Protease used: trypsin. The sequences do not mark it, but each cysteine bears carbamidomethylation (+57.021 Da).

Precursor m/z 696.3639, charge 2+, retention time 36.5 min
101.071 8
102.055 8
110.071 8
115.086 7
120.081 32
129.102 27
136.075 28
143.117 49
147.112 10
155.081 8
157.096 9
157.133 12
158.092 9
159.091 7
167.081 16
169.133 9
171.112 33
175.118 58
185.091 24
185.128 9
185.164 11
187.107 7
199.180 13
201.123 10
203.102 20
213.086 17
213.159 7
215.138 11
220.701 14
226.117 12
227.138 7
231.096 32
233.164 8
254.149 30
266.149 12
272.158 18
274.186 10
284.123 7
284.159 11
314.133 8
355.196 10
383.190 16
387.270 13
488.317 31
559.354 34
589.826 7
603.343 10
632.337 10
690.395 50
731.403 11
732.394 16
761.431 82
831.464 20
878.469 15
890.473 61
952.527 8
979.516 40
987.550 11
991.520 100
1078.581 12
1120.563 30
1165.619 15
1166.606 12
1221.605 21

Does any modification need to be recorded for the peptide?
None.

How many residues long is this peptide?
It has 13 residues.

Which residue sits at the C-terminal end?
Arginine, i.e. R.

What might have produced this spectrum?
1) GLTETEAMATIVR - 0.99

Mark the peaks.
m/z 102.06: imm. E
m/z 143.12: a2
m/z 158.09: y1-NH3
m/z 171.11: b2
m/z 175.12: y1
m/z 185.16: internal IV-CO
m/z 203.10: internal TE-CO
m/z 213.09: internal TE-H2O
m/z 213.16: internal IV
m/z 215.14: internal LT
m/z 231.10: internal TE
m/z 254.15: b3-H2O
m/z 272.16: b3
m/z 274.19: y2
m/z 383.19: b4-H2O
m/z 387.27: y3
m/z 488.32: y4
m/z 559.35: y5
m/z 690.40: y6
m/z 761.43: y7
m/z 890.47: y8
m/z 991.52: y9
m/z 1120.56: y10
m/z 1221.61: y11

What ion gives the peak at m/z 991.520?
The identity of the m/z 991.520 peak is y9: the last 9 residues (TEAMATIVR), charge 1+.

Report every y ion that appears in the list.
y1, y2, y3, y4, y5, y6, y7, y8, y9, y10 and y11.

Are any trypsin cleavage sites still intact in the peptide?
It has none.